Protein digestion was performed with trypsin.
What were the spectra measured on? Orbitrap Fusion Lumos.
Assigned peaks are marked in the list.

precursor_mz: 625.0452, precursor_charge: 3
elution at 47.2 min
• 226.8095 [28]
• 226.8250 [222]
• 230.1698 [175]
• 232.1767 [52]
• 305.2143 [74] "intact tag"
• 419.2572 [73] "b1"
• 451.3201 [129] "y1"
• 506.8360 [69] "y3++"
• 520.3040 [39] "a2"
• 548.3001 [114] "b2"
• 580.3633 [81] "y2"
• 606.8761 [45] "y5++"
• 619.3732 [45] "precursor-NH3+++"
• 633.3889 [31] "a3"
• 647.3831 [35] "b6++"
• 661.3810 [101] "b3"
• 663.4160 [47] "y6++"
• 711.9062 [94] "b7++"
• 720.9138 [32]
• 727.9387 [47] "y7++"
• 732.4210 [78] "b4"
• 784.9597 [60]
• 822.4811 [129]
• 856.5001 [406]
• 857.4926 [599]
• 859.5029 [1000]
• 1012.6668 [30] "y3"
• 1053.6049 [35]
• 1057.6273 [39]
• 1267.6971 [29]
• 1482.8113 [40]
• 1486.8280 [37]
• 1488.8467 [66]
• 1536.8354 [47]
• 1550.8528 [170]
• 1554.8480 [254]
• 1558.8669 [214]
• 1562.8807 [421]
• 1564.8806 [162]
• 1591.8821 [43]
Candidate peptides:
- [TMTpro]-NELAEK[TMTpro]EK[TMTpro] (99%)
Modified residues: a TMTpro tag on the N-terminus, a TMTpro tag on K6 and a TMTpro tag on K8; Chemical formula: C64[13C]21H144N14[15N]6O25; Precursor mass error: -0.0 ppm; Explained intensity: 21%; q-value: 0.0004